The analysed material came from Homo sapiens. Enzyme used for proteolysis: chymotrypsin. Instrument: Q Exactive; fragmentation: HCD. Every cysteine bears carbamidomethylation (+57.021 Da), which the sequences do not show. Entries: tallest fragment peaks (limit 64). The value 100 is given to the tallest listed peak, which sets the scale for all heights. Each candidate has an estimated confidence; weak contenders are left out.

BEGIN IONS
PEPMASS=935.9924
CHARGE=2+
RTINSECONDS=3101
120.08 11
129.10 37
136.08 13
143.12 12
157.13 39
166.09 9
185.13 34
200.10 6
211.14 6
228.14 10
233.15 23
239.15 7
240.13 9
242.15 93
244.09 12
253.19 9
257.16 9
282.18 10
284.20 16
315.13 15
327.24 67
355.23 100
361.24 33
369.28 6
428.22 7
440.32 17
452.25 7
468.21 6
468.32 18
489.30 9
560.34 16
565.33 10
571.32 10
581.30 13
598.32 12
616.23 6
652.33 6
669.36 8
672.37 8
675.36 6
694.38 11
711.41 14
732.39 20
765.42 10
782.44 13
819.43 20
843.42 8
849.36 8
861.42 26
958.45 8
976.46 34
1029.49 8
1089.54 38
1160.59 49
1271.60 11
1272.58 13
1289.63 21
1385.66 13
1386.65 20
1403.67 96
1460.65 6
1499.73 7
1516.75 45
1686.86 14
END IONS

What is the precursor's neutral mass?
1869.970 Da = 2 × (m/z − 1.00728).

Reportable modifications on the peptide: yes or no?
No, none to report.

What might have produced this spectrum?
AIGLINEALDEGDAQKTL, 0.99

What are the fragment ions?
157.13 (a2); 185.13 (b2); 200.10 (int AQ); 228.14 (int IN); 233.15 (y2); 242.15 (b3); 244.09 (int NE); 257.16 (int QK); 284.20 (int IGL); 315.13 (int NEA); 327.24 (a4); 355.23 (b4); 361.24 (y3); 428.22 (int INEA); 440.32 (a5); 468.32 (b5); 489.30 (y4); 560.34 (y5); 565.33 (b6-NH3); 675.36 (y6); 694.38 (b7-NH3); 711.41 (b7); 732.39 (y7); 765.42 (b8-NH3); 782.44 (b8); 843.42 (y8-H2O); 861.42 (y8); 958.45 (y9-H2O); 976.46 (y9); 1089.54 (y10); 1160.59 (y11); 1271.60 (y12-H2O); 1272.58 (y12-NH3); 1289.63 (y12); 1385.66 (y13-H2O); 1386.65 (y13-NH3); 1403.67 (y13); 1499.73 (y14-NH3); 1516.75 (y14); 1686.86 (y16)

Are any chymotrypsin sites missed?
Yes; the enzyme missed 2, after L4 and L9.

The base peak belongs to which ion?
The peak at m/z 355.23 is assigned to b4, which represents the first 4 residues (AIGL), charge 1+.

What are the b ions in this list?
b2, b3, b4, b5, b7 and b8.